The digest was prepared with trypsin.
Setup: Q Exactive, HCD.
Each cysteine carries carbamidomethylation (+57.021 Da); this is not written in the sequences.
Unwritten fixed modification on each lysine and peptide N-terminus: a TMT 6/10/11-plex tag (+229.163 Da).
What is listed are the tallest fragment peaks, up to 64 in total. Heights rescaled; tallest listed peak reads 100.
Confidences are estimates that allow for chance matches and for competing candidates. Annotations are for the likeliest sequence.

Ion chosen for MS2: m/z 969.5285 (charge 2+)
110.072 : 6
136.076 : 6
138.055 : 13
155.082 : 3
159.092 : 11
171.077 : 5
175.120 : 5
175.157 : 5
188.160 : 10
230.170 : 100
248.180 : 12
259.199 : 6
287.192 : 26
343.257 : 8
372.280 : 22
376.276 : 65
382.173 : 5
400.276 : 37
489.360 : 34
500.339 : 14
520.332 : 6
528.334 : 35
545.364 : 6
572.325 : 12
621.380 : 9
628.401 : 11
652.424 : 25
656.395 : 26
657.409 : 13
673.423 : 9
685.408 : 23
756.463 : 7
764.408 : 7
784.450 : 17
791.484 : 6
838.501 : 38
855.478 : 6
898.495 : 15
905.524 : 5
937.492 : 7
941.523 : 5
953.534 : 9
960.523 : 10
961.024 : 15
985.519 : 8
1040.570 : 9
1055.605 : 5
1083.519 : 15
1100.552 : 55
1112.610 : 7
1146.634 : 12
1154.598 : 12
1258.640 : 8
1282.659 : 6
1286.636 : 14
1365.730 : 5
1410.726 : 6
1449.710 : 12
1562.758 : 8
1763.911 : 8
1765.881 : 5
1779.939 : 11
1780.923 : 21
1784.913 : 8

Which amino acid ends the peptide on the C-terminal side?
Lysine, symbol K.

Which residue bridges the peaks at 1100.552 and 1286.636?
The observed gap, 186.084, agrees with the residue mass of tryptophan (W), 186.079.

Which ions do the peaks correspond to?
{"376.276": "y1", "489.360": "y2", "652.424": "y3", "838.501": "y4", "953.534": "y5", "1040.570": "y6", "1154.598": "y7", "1282.659": "y8", "1410.726": "y9", "287.192": "b1", "400.276": "b2", "528.334": "b3", "656.395": "b4", "784.450": "b5", "898.495": "b6", "985.519": "b7", "1100.552": "b8", "1286.636": "b9", "1449.710": "b10", "1083.519": "b8-NH3", "259.199": "a1", "372.280": "a2", "500.339": "a3", "628.401": "a4", "1258.640": "a9", "960.523": "parent-H2O(2+)", "961.024": "parent-NH3(2+)", "136.076": "Y immonium", "159.092": "W immonium", "230.170": "tag ion"}

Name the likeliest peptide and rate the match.
- GLQQQNSDWYLK (prob. 0.99)

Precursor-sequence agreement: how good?
m/z (calc) = 969.5279; error = +0.6 ppm.

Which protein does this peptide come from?
Ras GTPase-activating-like protein IQGAP1 (IQGAP1, P46940), residues 337 to 348.